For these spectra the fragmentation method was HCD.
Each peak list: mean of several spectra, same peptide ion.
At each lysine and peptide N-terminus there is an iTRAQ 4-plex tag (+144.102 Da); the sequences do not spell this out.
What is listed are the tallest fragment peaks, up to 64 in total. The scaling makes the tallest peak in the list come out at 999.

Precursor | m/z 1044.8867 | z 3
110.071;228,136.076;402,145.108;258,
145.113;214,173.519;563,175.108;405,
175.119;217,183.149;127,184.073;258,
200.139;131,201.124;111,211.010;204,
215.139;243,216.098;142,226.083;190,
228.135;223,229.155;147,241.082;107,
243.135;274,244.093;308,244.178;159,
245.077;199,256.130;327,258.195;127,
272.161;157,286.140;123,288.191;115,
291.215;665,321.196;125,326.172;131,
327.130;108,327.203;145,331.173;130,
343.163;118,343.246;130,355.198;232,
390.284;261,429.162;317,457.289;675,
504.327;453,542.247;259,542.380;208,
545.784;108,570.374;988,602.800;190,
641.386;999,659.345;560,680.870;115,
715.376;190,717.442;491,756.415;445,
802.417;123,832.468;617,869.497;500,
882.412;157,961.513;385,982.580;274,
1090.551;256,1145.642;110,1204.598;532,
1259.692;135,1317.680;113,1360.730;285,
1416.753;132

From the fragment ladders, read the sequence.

The precursor appears at m/z 1044.8867 with charge 3+; its neutral mass is 3131.638 Da.

y-ion series, C-terminus onward, starting at 19.018 (water plus a proton):
y1 291.215: +272.197 = K(+144.10)
y2 390.284: +99.069 = V
y3 504.327: +114.043 = N
y4 641.386: +137.059 = H
y5 756.415: +115.029 = D
y6 869.497: +113.082 = L/I
y7 982.580: +113.083 = L/I
y8 1145.642: +163.062 = Y
y9 1259.692: +114.050 = N
y10 1360.730: +101.038 = T
Remaining mass between the last y ion and MH+: 1771.92 = a stretch of undetermined residues

The b ladder begins at 1.007 (a proton) and is read from the N-terminus:
b1 244.178: +243.171 = V with the terminal +144.10
b2 343.246: +99.068 = V
b3 457.289: +114.043 = N
b4 570.374: +113.085 = L/I
b5 717.442: +147.068 = F
b6 832.468: +115.026 = D
b7 961.513: +129.045 = E
b8 1090.551: +129.038 = E
b9 1204.598: +114.047 = N
b10 1317.680: +113.082 = L/I
b11 1416.753: +99.073 = V

Across the two ladders, b 1416.753 to the complement of y 1360.730: 356.17 = a stretch of undetermined residues

Putting the steps together: VVNLFDEENLV[356.17]TNYLLDHNVK. This is not a full sequence. L stands for leucine or isoleucine, which have the same mass.

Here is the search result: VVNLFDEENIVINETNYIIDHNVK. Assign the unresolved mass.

356.17 Da is INE, whose residues add up to 356.170.
The whole peptide comes to 3131.638 Da, against 3131.638 measured.

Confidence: 99%
Ions assigned: 641.386 (y4); 570.374 (b4); 457.289 (b3); 291.215 (y1); 832.468 (b6); 1204.598 (b9); 869.497 (y6); 717.442 (b5); 504.327 (y3); 756.415 (y5); 136.076 (immonium Y); 961.513 (b7); 244.093 (internal EN); 1360.730 (y10); 982.580 (y7); 390.284 (y2); 145.108 (cleaved tag); 1090.551 (b8); 110.071 (immonium H); 228.135 (internal NL); 542.380 (a4); 245.077 (internal DE); 226.083 (internal EN-H2O); 244.178 (b1); 327.203 (internal VNL); 216.098 (internal TN); 1259.692 (y9); 1416.753 (b11); 200.139 (internal NL-CO); 343.246 (b2); 321.196 (y4^2); 802.417 (y12^2); 680.870 (y10^2); 1317.680 (b10); 1145.642 (y8)